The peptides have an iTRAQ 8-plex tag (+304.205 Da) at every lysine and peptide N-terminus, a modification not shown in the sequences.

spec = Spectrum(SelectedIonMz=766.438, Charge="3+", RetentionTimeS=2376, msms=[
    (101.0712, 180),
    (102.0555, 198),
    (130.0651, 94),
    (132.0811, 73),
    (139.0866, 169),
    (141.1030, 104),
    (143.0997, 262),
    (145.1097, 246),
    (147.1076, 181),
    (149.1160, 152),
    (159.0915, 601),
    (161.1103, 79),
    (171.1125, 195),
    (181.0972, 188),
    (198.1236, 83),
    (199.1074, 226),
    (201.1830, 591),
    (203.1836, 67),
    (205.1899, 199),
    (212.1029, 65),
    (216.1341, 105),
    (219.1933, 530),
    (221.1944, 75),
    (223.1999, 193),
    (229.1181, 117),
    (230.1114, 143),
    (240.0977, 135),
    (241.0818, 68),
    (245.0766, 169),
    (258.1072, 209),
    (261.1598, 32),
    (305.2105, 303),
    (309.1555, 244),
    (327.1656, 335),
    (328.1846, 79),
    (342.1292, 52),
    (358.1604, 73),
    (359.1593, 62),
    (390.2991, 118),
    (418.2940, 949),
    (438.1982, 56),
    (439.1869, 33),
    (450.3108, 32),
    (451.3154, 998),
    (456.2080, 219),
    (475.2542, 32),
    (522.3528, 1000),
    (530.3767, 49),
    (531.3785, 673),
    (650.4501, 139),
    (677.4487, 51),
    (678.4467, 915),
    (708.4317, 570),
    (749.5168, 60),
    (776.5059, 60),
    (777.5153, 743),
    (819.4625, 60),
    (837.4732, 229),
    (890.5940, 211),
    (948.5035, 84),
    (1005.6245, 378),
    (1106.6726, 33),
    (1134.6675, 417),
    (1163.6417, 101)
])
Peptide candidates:
#1 ILFVIDEPTQEWAK: 99%
Chemical formula: C94[13C]14H169N23[15N]2O29
Intensity explained: 76%
From protein: Synapsin-1 (A0A3Q1EWT8)
Taxon: Acanthochromis polyacanthus
Assigned peaks: 101.0712 is Imm-Q, 102.0555 is Imm-E, 159.0915 is Imm-W, 171.1125 is PT-CO internal, 181.0972 is PT-H2O internal, 199.1074 is PT internal, 212.1029 is TQ-H2O internal, 229.1181 is ID internal, 230.1114 is TQ internal, 240.0977 is QE-H2O internal, 245.0766 is DE internal, 258.1072 is QE internal, 261.1598 is LF internal, 305.2105 is cleaved tag, 309.1555 is PTQ-H2O internal, 327.1656 is PTQ internal, 328.1846 is VID internal, 342.1292 is DEP internal, 358.1604 is IDE internal, 390.2991 is a_1, 418.2940 is b_1, 451.3154 is y_1, 456.2080 is EPTQ internal, 475.2542 is FVID internal, 522.3528 is y_2, 531.3785 is b_2, 650.4501 is a_3, 678.4467 is b_3, 708.4317 is y_3, 749.5168 is a_4, 777.5153 is b_4, 819.4625 is y_4-H2O, 837.4732 is y_4, 890.5940 is b_5, 948.5035 is y_5-NH3, 1005.6245 is b_6, 1106.6726 is a_7, 1134.6675 is b_7, 1163.6417 is y_7

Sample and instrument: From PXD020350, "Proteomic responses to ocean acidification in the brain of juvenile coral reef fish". The sample comes from Acanthochromis polyacanthus. Sample conditions: material: whole brain; time: juvenile, 5 weeks old; extract: protein, tryptic peptides, SCX fractionated; mixed channels: control and elevated CO2 (short-term, long-term, inter-generational) for sensitive and tolerant parental phenotypes. The protease here was trypsin. Measurements were performed with Q Exactive HF as the instrument.